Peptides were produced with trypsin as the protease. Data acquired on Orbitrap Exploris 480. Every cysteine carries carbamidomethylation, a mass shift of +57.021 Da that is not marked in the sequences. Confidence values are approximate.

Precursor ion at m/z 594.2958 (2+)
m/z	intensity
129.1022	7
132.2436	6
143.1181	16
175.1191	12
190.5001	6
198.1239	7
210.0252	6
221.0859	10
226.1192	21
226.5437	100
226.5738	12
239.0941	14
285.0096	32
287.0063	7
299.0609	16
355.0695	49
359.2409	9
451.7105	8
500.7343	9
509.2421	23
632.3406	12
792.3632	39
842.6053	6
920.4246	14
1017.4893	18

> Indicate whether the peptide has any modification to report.
No, nothing to report.

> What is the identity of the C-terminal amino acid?
It is arginine (R).

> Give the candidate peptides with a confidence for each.
GIPQCGTDALR
Certainty: secure, 99%
Other candidates: n/a

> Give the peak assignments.
175.1191 -> y1, 359.2409 -> y3, 632.3406 -> y6, 792.3632 -> y7, 920.4246 -> y8, 1017.4893 -> y9, 509.2421 -> y9++, 451.7105 -> y8-H2O++, 500.7343 -> y9-NH3++, 143.1181 -> a2

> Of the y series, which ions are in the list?
y1, y3, y6, y7, y8 and y9.